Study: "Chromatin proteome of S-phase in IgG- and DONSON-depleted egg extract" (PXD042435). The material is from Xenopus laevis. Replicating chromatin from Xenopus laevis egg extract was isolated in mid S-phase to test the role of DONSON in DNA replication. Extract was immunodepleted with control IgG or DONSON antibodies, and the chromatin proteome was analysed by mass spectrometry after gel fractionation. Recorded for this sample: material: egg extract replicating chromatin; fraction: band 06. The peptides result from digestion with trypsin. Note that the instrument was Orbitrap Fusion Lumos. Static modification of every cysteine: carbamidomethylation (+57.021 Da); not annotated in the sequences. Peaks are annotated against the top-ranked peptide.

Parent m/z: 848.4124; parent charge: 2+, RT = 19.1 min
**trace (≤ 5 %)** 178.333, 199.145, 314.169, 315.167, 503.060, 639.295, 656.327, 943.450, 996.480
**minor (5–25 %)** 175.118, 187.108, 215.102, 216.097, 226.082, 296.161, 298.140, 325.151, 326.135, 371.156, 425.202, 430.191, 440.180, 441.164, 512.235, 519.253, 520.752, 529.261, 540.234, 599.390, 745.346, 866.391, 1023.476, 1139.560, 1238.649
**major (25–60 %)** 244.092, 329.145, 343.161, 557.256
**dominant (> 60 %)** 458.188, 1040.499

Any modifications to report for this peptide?
No modification to report.

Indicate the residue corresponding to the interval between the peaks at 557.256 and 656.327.
The observed gap, 99.071, agrees with the residue mass of valine (V), 99.068.

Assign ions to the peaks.
y1 +R: 175.118
y4 +TQD: 519.253
y6 +PE: 745.346
y8 +PT: 943.450
y9 +P: 1040.499
y9++: 520.752
y10 +V: 1139.560
y11 +V: 1238.649
b2 +DV: 215.102
b3 +N: 329.145
b4 +E: 458.188
b5 +V: 557.256
b6 +V: 656.327
y9-NH3: 1023.476
y9-NH3++: 512.235
b4-H2O: 440.180
b4-NH3: 441.164
b5-NH3: 540.234
b6-NH3: 639.295
a2: 187.108
a4: 430.191
a5: 529.261
int(VV): 199.145
int(NE-CO): 216.097
int(NE-H2O): 226.082
int(NE): 244.092
int(PPT): 296.161
int(VNE-H2O): 325.151
int(VNE): 343.161
int(PTPE): 425.202

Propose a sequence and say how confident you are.
DVNEVVPPTPETQDR
Match probability: 99%

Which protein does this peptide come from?
Nuclear pore complex protein Nup98-Nup96 (nup98l.L, A0A8J1MAR3), residues 620 to 634 (not unique: other genes encoding it, 1).